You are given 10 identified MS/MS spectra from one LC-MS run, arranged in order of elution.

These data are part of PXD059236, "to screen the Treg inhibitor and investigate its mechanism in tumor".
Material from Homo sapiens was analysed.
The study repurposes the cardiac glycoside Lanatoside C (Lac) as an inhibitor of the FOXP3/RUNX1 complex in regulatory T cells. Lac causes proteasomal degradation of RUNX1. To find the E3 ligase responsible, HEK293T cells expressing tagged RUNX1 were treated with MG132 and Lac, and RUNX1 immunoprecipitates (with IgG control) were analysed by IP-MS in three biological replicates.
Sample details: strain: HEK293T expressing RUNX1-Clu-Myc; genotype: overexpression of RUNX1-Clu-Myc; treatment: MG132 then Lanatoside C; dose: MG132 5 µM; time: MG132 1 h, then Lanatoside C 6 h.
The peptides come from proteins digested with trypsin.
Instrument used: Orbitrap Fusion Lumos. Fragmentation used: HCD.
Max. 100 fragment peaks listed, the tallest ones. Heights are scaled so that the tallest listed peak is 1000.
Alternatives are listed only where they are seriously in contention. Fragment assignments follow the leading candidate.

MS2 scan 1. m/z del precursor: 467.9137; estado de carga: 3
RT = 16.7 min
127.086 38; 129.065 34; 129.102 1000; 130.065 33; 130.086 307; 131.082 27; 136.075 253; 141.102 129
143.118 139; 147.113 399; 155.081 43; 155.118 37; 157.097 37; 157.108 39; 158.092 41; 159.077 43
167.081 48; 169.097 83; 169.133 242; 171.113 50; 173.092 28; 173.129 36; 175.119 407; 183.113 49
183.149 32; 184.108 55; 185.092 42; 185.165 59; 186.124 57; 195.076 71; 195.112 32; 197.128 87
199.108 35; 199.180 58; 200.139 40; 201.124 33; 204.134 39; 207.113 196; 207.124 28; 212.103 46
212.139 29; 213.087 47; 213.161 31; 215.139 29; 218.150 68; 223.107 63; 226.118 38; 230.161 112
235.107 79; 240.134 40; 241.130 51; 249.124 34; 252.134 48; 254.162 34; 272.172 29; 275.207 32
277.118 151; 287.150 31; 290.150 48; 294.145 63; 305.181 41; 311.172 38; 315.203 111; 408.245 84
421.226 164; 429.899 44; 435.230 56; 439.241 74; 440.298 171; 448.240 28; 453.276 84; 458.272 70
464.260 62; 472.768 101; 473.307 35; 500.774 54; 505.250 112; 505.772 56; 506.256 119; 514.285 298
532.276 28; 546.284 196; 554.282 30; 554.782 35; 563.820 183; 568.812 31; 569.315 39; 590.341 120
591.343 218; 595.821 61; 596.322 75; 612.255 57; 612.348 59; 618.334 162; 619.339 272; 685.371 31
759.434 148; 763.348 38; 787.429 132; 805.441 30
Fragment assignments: 157.108 = y1-H2O, 158.092 = y1-NH3, 175.119 = y1, 184.108 = a2, 195.076 = b2-NH3, 212.103 = b2, 230.161 = y3++, 294.145 = b3-NH3, 311.172 = b3, 408.245 = y6++, 429.899 = y10+++, 464.260 = y7-NH3++, 472.768 = y7++, 514.285 = y8-CH4SO++, 546.284 = y8++, 563.820 = y9-CH4SO++, 595.821 = y9++, 596.322 = y9++ isotope, 685.371 = y5-NH3
ID: NPVM[Oxidation]ELNEKRR
Confidence: 90%
Lower-ranked matches: none
Mass error: -0.1 ppm; Bonds covered: 7 of 10

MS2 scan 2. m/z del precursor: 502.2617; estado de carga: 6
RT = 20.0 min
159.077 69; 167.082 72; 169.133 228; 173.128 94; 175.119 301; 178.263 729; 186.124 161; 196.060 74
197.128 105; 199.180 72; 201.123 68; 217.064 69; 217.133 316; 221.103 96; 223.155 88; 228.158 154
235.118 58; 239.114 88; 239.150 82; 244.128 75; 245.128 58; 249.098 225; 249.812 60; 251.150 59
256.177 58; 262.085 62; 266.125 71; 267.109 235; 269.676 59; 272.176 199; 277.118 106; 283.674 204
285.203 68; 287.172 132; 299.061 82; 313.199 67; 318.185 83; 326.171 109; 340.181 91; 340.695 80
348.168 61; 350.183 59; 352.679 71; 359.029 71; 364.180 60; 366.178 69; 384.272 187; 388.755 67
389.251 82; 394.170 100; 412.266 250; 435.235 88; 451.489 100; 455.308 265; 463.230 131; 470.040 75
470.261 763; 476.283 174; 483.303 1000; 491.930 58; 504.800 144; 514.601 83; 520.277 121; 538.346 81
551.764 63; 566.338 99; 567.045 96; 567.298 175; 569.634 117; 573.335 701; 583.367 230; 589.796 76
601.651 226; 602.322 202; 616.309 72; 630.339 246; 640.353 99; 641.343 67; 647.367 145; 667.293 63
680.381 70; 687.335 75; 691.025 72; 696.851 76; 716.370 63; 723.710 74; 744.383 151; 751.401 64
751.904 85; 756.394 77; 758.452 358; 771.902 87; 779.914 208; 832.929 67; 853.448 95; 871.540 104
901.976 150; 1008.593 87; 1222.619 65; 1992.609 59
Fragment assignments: 175.119 = y1, 186.124 = y3-H2O++, 239.150 = b2-NH3, 256.177 = b2, 285.203 = a3, 287.172 = y5++, 313.199 = b3, 326.171 = int PVE, 348.168 = int VEH-H2O, 364.180 = b7-NH3++, 366.178 = int VEH, 384.272 = a4, 389.251 = y3, 412.266 = b4, 455.308 = a5, 463.230 = int PVEH, 476.283 = y4, 483.303 = b5, 504.800 = y9++, 520.277 = y15+++, 566.338 = b6-CH4SO, 573.335 = y5, 601.651 = y17+++, 630.339 = b6, 680.381 = b7-CH4SO, 744.383 = b7, 751.401 = y14++, 751.904 = y14++ isotope, 758.452 = y7, 779.914 = y15++, 853.448 = y16++, 871.540 = y8, 901.976 = y17++, 1008.593 = y9
ID: VRGVAM[Oxidation]NPVEHPFGGGNHQHIGKPSTIR
Confidence: 99%
Lower-ranked matches: none
Mass error: -1.5 ppm; Bonds covered: 17 of 27; Protein match: Large ribosomal subunit protein uL2 (RPL8, P62917); Species: Homo sapiens

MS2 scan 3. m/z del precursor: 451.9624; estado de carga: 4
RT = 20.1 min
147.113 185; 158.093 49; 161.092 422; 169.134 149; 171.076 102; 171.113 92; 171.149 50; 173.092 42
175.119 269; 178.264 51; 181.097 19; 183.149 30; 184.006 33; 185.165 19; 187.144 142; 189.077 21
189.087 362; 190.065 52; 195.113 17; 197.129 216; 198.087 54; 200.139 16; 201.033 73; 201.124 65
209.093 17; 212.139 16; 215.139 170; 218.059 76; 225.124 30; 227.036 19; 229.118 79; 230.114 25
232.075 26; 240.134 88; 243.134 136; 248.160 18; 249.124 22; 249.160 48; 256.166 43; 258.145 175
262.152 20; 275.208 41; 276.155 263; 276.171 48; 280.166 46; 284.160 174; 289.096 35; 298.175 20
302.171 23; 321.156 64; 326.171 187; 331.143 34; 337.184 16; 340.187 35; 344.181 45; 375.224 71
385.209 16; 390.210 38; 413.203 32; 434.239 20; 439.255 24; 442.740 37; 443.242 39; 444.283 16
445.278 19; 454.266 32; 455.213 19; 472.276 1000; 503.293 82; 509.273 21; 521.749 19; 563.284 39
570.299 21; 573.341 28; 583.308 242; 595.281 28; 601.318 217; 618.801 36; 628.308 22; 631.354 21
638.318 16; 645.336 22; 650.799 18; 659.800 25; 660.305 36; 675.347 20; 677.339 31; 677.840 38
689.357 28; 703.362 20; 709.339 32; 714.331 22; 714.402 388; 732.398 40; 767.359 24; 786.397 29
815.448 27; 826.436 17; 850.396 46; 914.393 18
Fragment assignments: 147.113 = y1, 190.065 = a2, 218.059 = b2, 275.208 = y2, 289.096 = b3, 445.278 = y4-CH4SO, 509.273 = y4, 521.749 = y8++, 563.284 = y9-CH4SO++, 595.281 = y9++, 638.318 = y5, 650.799 = y10-H2O++, 659.800 = y10++, 660.305 = y10++ isotope, 677.339 = y11-CH4SO++, 677.840 = y11-CH4SO++ isotope, 703.362 = y6-CH4SO, 709.339 = y11++, 767.359 = y6, 850.396 = y7-CH4SO, 914.393 = y7
ID: GC[Carbamidomethyl]AVVEFKM[Oxidation]EESM[Oxidation]KK
Confidence: 90%
Lower-ranked matches: none
Mass error: -0.0 ppm; Bonds covered: 12 of 14; Protein match: Heterogeneous nuclear ribonucleoprotein M (HNRNPM, P52272); Species: Homo sapiens

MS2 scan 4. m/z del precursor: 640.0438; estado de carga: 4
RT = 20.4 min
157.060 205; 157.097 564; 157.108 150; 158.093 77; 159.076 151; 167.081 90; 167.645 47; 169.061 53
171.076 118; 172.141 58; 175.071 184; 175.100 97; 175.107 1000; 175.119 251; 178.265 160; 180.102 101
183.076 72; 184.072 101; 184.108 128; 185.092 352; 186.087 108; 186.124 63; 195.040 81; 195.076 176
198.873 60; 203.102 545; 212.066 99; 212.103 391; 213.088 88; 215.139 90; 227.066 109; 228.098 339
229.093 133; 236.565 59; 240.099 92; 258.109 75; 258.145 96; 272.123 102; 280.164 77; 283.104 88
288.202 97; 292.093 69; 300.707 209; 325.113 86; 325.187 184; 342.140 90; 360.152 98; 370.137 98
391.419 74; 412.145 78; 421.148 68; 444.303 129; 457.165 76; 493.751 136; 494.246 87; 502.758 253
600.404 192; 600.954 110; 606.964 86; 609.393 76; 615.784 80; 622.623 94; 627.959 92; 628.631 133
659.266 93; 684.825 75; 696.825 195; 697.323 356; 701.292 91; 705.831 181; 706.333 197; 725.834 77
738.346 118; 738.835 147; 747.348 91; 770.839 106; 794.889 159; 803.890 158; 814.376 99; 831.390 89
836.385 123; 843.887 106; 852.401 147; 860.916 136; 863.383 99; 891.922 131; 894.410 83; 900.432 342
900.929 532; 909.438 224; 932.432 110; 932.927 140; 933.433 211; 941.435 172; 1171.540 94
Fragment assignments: 157.108 = y1-H2O, 158.093 = y1-NH3, 175.107 = a2, 175.119 = y1, 185.092 = b2-H2O, 203.102 = b2, 272.123 = b3-H2O, 288.202 = y2, 300.707 = y4++, 325.187 = int PNL, 360.152 = int SSAN, 444.303 = y3, 493.751 = y7-H2O++, 494.246 = y7-NH3++, 502.758 = y7++, 600.404 = y4, 615.784 = y9-NH3++, 627.959 = y14+++, 659.266 = b7-NH3, 696.825 = y10-H2O++, 697.323 = y10-NH3++, 705.831 = y10++, 706.333 = y10++ isotope, 770.839 = y11-NH3++, 909.438 = y14-CH4SO++, 932.432 = y14-H2O++, 932.927 = y14-NH3++, 933.433 = y14-NH3++ isotope, 941.435 = y14++
ID: TTSSANNPNLM[Oxidation]YQDEC[Carbamidomethyl]DRRLR
Confidence: 90%
Lower-ranked matches: none
Mass error: +0.6 ppm; Bonds covered: 8 of 20; Protein match: Probable ATP-dependent RNA helicase DDX17 (DDX17, Q92841); Species: Homo sapiens

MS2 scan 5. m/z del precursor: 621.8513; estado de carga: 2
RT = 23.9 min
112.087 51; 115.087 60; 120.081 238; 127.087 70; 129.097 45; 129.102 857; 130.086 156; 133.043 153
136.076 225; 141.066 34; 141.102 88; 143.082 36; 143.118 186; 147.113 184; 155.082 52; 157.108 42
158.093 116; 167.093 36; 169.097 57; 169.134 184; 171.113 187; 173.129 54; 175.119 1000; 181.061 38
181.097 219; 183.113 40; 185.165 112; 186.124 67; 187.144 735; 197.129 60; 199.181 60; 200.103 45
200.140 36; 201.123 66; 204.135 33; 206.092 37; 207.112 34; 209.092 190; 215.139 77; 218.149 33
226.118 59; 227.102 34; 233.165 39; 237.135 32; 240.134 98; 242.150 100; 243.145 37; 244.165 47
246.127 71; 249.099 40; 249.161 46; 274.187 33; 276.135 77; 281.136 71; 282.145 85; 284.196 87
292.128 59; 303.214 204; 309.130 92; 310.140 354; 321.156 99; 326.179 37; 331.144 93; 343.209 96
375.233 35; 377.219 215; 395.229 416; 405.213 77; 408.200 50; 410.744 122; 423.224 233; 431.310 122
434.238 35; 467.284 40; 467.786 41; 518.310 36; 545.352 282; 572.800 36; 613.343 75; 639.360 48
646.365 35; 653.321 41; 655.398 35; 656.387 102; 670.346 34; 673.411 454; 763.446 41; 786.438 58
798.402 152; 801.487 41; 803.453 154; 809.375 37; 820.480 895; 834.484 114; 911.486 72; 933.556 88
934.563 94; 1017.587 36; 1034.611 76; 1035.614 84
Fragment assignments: 112.087 = Imm-R-NH3, 120.081 = Imm-F, 157.108 = y1-H2O, 158.093 = y1-NH3, 175.119 = y1, 181.097 = a2, 187.144 = int TI-CO, 197.129 = int TI-H2O, 209.092 = b2, 215.139 = int TI, 243.145 = int NK, 276.135 = int FQ, 282.145 = a3, 292.128 = b3-H2O, 303.214 = y2, 310.140 = b3, 395.229 = a4, 405.213 = b4-H2O, 410.744 = y6++, 423.224 = b4, 431.310 = y3, 467.284 = y7++, 467.786 = y7++ isotope, 545.352 = y4, 613.343 = precursor-NH3++, 656.387 = y5-NH3, 673.411 = y5, 803.453 = y6-NH3, 820.480 = y6, 933.556 = y7, 934.563 = y7 isotope, 1017.587 = y8-NH3, 1034.611 = y8, 1035.614 = y8 isotope
ID: [Gln->pyro-Glu]-QPTIFQNKKR
Confidence: 99%
Lower-ranked matches: none
Mass error: -0.0 ppm; Bonds covered: 8 of 9; Protein match: Small ribosomal subunit protein uS17 (RPS11, P62280); Species: Homo sapiens

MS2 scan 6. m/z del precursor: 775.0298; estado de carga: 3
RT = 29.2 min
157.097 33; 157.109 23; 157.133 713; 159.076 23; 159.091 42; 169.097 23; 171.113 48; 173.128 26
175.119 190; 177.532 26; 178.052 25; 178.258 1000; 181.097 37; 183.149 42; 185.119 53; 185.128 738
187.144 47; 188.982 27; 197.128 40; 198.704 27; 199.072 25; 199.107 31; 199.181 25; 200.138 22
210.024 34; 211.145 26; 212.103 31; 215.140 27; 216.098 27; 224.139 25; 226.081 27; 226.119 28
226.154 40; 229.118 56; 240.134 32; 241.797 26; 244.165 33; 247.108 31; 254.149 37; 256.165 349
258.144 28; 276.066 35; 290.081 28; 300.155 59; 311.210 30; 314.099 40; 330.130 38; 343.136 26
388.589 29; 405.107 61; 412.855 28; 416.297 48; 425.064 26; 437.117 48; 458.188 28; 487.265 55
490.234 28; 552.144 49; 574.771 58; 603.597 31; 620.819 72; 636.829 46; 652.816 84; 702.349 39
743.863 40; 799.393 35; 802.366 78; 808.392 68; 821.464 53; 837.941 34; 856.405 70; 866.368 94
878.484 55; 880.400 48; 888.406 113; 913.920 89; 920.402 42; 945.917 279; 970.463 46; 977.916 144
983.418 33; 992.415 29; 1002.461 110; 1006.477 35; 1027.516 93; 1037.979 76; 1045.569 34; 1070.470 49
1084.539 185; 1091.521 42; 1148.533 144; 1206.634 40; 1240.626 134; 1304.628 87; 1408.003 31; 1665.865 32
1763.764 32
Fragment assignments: 157.109 = y1-H2O, 157.133 = a2, 175.119 = y1, 185.128 = b2, 254.149 = int VGP, 256.165 = b3, 300.155 = int ALD, 405.107 = int DC[Carbamidomethyl]E, 437.117 = int C[Carbamidomethyl]EM[Oxidation], 487.265 = y5-CH4SO, 552.144 = int DC[Carbamidomethyl]EM[Oxidation], 574.771 = y11++, 620.819 = y13-CH4SO++, 652.816 = y13++, 702.349 = y14++, 802.366 = y8-CH4SO, 866.368 = y8, 945.917 = y18-CH4SO++, 977.916 = y18++, 1027.516 = y10-CH4SO, 1084.539 = y11-CH4SO, 1091.521 = y10, 1148.533 = y11, 1240.626 = y13-CH4SO, 1304.628 = y13
ID: ALALDC[Carbamidomethyl]EM[Oxidation]VGVGPKGEESM[Oxidation]AAR
Confidence: 90%
Lower-ranked matches: none
Mass error: +0.9 ppm; Bonds covered: 9 of 21; Protein match: RNA exonuclease 4 (REXO4, Q9GZR2); Species: Homo sapiens

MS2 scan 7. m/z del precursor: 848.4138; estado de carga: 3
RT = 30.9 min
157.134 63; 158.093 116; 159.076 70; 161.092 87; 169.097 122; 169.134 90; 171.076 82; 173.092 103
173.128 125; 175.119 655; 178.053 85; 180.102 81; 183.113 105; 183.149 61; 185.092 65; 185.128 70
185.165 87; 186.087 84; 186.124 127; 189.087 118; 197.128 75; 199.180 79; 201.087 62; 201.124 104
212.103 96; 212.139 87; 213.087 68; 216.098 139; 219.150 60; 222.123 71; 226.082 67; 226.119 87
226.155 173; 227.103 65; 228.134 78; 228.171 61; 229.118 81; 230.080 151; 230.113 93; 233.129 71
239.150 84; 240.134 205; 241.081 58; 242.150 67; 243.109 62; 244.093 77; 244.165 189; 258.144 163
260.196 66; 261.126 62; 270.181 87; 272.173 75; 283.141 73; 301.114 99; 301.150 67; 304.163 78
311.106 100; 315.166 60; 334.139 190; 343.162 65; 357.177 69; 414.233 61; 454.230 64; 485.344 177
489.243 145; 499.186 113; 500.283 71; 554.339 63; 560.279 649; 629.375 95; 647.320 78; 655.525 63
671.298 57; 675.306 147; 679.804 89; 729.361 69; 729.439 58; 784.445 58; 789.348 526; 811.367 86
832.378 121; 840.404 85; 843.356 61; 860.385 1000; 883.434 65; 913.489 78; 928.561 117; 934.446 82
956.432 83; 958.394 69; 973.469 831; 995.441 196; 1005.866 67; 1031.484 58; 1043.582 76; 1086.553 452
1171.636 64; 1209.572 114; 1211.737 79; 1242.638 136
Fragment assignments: 157.134 = int LA-CO, 158.093 = y1-NH3, 159.076 = int TG, 161.092 = a2, 171.076 = b2-H2O, 173.092 = int AE-CO, 175.119 = y1, 185.128 = int LA, 186.087 = int AN, 189.087 = b2, 201.087 = int AE, 216.098 = int NT, 240.134 = int TGV-H2O, 242.150 = int QL, 258.144 = int TGV, 261.126 = int LM[Oxidation], 270.181 = int GVI, 301.114 = int AND, 304.163 = y2, 311.106 = int YM[Oxidation], 334.139 = b3-H2O, 489.243 = y4, 499.186 = b4, 560.279 = y5, 671.298 = b12-NH3++, 675.306 = y6, 679.804 = b12++, 789.348 = y7, 811.367 = b7, 843.356 = y8-NH3, 860.385 = y8, 958.394 = b8, 973.469 = y9, 1086.553 = y10, 1242.638 = y12
ID: TSYM[Oxidation]AQLM[Oxidation]KNTGVILANDANAER
Confidence: 99%
Lower-ranked matches: none
Mass error: +1.6 ppm; Bonds covered: 15 of 22; Protein match: 28S rRNA (cytosine(4447)-C(5))-methyltransferase (NOP2, P46087); Species: Homo sapiens

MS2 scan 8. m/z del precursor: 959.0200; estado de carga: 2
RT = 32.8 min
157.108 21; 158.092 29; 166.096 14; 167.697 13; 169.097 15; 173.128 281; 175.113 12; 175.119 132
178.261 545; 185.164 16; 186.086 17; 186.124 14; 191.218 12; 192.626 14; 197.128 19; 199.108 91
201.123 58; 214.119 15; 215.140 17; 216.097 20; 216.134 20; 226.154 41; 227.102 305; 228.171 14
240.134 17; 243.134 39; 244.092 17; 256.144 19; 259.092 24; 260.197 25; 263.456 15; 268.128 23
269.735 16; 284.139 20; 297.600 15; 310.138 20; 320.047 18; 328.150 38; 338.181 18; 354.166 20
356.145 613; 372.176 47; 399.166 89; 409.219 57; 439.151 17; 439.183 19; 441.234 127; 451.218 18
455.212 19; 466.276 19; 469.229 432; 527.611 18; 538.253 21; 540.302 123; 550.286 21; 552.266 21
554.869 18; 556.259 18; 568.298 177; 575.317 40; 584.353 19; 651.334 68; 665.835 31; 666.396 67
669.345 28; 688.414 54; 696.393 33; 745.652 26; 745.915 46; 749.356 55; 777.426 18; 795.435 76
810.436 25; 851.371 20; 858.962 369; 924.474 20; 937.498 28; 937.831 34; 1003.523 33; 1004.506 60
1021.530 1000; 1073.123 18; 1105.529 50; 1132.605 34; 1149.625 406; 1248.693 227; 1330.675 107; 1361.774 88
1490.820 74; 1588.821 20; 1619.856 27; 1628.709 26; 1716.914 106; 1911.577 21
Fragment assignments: 157.108 = y1-H2O, 158.092 = y1-NH3, 173.128 = a2, 175.119 = y1, 197.128 = int VP, 199.108 = int PE-CO, 201.123 = b2, 215.140 = int EL-CO, 216.134 = int SK, 226.154 = int KP, 227.102 = int PE, 228.171 = int VK, 243.134 = int EL, 259.092 = int EE, 338.181 = y2, 354.166 = int EEL-H2O, 356.145 = int PEE, 372.176 = int EEL, 455.212 = int VPEE, 466.276 = y3, 469.229 = int PEEL, 538.253 = b5-H2O, 556.259 = b5, 568.298 = int PEELV, 575.317 = y9++, 651.334 = b6-H2O, 666.396 = y5, 669.345 = b6, 696.393 = int PEELVK, 745.915 = y12++, 777.426 = y6-H2O, 795.435 = y6, 810.436 = y13++, 858.962 = y14++, 924.474 = y7, 1003.523 = y8-H2O, 1004.506 = y8-NH3, 1021.530 = y8, 1132.605 = y9-NH3, 1149.625 = y9, 1248.693 = y10, 1361.774 = y11, 1490.820 = y12, 1619.856 = y13, 1716.914 = y14
ID: TVPEELVKPEELSKYR
Confidence: 99%
Lower-ranked matches: none
Mass error: -0.0 ppm; Bonds covered: 13 of 15; Protein match: Pre-mRNA-processing factor 19 (PRPF19, Q9UMS4); Species: Homo sapiens
Apparently also in the isolation window: TSPWDPKENLPQDYAR [z=2] - 409.219 = y3, 749.356 = y6, 1105.529 = y9, 1330.675 = y11

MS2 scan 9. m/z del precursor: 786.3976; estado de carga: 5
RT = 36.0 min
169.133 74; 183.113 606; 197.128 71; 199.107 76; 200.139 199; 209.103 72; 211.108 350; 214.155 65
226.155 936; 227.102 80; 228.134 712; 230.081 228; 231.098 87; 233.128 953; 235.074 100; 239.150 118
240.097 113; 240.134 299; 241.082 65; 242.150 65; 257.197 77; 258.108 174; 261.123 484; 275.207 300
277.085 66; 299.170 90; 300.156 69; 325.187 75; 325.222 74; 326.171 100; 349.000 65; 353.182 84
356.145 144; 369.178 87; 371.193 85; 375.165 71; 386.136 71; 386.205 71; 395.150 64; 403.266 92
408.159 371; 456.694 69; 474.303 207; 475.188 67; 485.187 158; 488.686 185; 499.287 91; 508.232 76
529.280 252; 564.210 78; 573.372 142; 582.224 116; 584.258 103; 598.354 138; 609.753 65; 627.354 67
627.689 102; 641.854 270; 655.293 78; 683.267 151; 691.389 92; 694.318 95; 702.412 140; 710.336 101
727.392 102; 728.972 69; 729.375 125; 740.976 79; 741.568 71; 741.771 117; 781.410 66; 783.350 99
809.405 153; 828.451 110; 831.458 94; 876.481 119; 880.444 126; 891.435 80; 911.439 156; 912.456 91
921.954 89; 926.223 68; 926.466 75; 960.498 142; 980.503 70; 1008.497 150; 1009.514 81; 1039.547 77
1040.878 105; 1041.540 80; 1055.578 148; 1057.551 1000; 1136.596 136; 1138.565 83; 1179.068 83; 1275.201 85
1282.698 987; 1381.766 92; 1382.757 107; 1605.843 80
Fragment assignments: 200.139 = a2, 211.108 = b2-NH3, 228.134 = b2, 257.197 = y2-H2O, 275.207 = y2, 299.170 = int VAQ, 300.156 = int EVA, 325.187 = b3, 325.222 = int VPK, 353.182 = int EQI-H2O, 356.145 = int PEE, 371.193 = int EQI, 375.165 = int NPY, 386.205 = int KEQ, 395.150 = int PC[Carbamidomethyl]H, 403.266 = y3, 408.159 = int PYM[Oxidation], 474.303 = y4, 485.187 = int PEEE, 499.287 = int KEQI, 508.232 = int PC[Carbamidomethyl]HI, 529.280 = y9++, 573.372 = y5, 582.224 = int PYM[Oxidation]SS, 584.258 = int PEEEV, 627.354 = y16+++, 627.689 = y16+++ isotope, 641.854 = y11++, 655.293 = int PEEEVA, 691.389 = y12++, 702.412 = y6, 710.336 = int PKPEEE, 740.976 = y31^5, 828.451 = y21+++, 831.458 = y7, 876.481 = y15++, 960.498 = y8, 1039.547 = y9-H2O, 1055.578 = y18++, 1057.551 = y9, 1282.698 = y11, 1381.766 = y12
ID: INPYM[Oxidation]SSPC[Carbamidomethyl]HIEM[Oxidation]ILTEKEQIVPKPEEEVAQKK
Confidence: 99%
Lower-ranked matches: none
Mass error: +1.2 ppm; Bonds covered: 16 of 32; Protein match: Large ribosomal subunit protein uL22 (RPL17, P18621); Species: Homo sapiens

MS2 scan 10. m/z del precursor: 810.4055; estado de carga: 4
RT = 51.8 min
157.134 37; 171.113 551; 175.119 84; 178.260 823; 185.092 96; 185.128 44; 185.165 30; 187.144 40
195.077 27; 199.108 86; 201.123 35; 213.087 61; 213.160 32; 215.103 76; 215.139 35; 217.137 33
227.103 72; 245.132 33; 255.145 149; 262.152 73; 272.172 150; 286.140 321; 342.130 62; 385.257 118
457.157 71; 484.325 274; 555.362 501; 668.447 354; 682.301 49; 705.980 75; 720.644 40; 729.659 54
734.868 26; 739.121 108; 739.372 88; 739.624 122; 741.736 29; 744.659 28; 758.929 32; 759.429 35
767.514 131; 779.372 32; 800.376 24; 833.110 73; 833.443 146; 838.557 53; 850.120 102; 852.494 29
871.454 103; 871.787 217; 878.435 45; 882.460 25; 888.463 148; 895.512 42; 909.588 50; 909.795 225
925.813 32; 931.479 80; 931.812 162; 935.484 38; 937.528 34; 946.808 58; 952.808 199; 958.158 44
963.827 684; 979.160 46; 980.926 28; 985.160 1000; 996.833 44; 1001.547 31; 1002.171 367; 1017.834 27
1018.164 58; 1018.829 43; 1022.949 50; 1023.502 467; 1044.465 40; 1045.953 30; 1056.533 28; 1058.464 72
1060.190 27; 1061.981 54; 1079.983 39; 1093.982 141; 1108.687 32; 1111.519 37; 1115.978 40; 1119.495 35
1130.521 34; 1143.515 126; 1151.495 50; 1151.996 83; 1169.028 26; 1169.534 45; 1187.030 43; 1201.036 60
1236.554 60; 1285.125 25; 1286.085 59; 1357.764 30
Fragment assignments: 157.134 = int LA-CO, 171.113 = b2, 175.119 = y1, 185.092 = int DP-CO, 185.128 = int LA, 185.165 = int VL-CO, 199.108 = int PE-CO, 213.087 = int DP, 213.160 = int VL, 215.103 = int VD, 227.103 = int PE, 255.145 = y2-NH3, 272.172 = y2, 286.140 = b3, 342.130 = int DPE, 385.257 = y3, 457.157 = int DPED, 484.325 = y4, 555.362 = y5, 668.447 = y6, 739.121 = y25++++, 739.372 = y25++++ isotope, 739.624 = y25++++ 2nd isotope, 767.514 = y7, 833.110 = y21+++, 833.443 = y21+++ isotope, 838.557 = y8, 871.454 = y22+++, 871.787 = y22+++ isotope, 895.512 = y16++, 909.588 = y9, 909.795 = y23+++, 952.808 = y24+++, 985.160 = y25+++, 1023.502 = y26+++, 1056.533 = y27+++, 1108.687 = y11, 1201.036 = b20++, 1236.554 = b21++, 1286.085 = b22++
ID: AVDPEDDFQREM[Oxidation]SFYRQAQAAVLAVLPR
Confidence: 99%
Lower-ranked matches: none
Mass error: +1.6 ppm; Bonds covered: 18 of 27; Protein match: Probable rRNA-processing protein EBP2 (EBNA1BP2, Q99848); Species: Homo sapiens